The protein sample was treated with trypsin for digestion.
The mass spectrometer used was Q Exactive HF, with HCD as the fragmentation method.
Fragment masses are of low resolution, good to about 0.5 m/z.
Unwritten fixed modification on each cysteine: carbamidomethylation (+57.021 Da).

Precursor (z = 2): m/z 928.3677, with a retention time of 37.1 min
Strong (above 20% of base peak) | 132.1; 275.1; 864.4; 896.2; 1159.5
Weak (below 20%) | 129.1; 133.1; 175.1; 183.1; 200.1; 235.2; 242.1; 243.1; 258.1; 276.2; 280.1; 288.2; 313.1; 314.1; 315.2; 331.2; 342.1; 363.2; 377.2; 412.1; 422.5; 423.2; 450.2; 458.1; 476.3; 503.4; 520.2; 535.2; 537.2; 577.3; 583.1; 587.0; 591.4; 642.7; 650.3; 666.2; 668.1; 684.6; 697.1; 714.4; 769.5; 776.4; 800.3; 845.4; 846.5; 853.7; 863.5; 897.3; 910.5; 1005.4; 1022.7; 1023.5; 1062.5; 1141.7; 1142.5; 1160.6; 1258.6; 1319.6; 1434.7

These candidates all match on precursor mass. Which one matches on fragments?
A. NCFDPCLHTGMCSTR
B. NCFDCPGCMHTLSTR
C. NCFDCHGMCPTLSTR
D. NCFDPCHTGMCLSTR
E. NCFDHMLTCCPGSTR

B. Matched b and y ions stand at 9 for A, 19 for B, 14 for C, 10 for D and 9 for E.

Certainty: confident, 99%
Ion assignments: 175.1: y1; 258.1: b2-17; 275.1: b2; 276.2: y2; 363.2: y3; 423.2: y7(2+); 476.3: y4; 503.4: y8(2+); 520.2: b4-17; 537.2: b4; 577.3: y5; 697.1: b5; 714.4: y6; 776.4: b6-18; 845.4: y7; 846.5: y7 13C; 1005.4: y8; 1062.5: y9; 1141.7: y10-18; 1142.5: y10-17 or b9; 1159.5: y10; 1160.6: y10 13C; 1319.6: y11; 1434.7: y12